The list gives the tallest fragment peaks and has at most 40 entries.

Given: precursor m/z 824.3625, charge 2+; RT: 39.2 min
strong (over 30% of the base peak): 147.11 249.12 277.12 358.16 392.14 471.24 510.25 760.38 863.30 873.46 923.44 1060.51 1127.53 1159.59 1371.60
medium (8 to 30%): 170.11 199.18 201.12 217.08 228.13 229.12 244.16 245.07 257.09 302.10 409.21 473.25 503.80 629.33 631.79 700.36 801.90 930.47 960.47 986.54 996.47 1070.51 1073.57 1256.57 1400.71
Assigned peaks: y1 (147.11), y3 (409.21), y4 (510.25), y8 (923.44), y9 (1070.51), y10 (1127.53), y11 (1256.57), y12 (1371.60), b2 (277.12), b3 (392.14), a2 (249.12), ED-CO internal (217.08), ED internal (245.07), DEG internal (302.10)
Top hit: FEDEGFGNEITFDK
Assignment confidence: 99%
Not ruled out: none close
Elemental formula: C74H102N16O27
Theoretical neutral mass: 1646.7100 Da
Mass error: +0.3 ppm
Explained intensity: 46%
Order not fixed by the main ion series: F1-E2, G7-I10, F12-D13

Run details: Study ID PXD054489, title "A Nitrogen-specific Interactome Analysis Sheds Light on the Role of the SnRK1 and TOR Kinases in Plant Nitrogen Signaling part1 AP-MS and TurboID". Sample from Arabidopsis thaliana. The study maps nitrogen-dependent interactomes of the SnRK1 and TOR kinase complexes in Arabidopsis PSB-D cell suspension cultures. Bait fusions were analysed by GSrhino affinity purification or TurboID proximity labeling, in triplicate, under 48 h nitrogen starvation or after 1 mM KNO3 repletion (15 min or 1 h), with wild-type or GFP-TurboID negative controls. Conditions of this sample: strain: PSB-D cell culture; material: cell suspension culture cells. The peptides come from proteins digested with trypsin. Acquisition was done on Q Exactive.